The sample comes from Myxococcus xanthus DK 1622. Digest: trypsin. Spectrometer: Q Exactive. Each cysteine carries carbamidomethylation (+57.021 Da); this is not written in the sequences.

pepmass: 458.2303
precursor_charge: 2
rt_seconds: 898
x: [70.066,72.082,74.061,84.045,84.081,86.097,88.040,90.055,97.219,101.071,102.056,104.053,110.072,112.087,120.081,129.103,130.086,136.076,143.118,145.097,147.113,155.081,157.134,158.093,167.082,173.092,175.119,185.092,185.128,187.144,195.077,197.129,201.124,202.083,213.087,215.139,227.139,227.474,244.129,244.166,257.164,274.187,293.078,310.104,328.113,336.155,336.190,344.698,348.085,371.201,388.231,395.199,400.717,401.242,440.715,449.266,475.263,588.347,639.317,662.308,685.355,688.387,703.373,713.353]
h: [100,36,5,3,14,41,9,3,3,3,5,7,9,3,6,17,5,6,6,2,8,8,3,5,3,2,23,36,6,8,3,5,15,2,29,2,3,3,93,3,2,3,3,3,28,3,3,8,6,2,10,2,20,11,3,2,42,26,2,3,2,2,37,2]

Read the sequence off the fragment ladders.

Charge 2+ and m/z 458.2303 put the neutral mass of the precursor at 914.446 Da.

y series, reading in from the C-terminus, initial value water plus a proton (19.018):
y1 175.119: +156.101 = R
y2 274.187: +99.068 = V
y3 388.231: +114.044 = N
y4 475.263: +87.032 = S
y5 588.347: +113.084 = L/I
y6 703.373: +115.026 = D
Interval from the last y ion to the full peptide (MH+): 212.08 = a gap consistent with D + P

Reading the b ions from the N-terminus, with a proton (1.007) as the start:
b2 213.087: +212.080 = a gap consistent with D + P
b3 328.113: +115.026 = D

The steps fix [212.080 Da]DLSNVR, where a mass stands for residues that they leave open. I and L are not distinguished.

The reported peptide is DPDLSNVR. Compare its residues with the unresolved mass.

Gap 212.080 -> DP (212.080)
Peptide mass: 914.446 Da (calculated).

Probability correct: 99%
What each peak is:
immonium P: 70.066
immonium V: 72.082
immonium L/I: 86.097
a1: 88.040
immonium R-NH3: 112.087
y1-NH3: 158.093
y1: 175.119
a2: 185.092
b2-H2O: 195.077
int LS: 201.124
int SN: 202.083
b2: 213.087
y2-NH3: 257.164
y2: 274.187
b3-H2O: 310.104
b3: 328.113
y3-NH3: 371.201
y3: 388.231
y7++: 400.717
y4: 475.263
y5: 588.347
y6: 703.373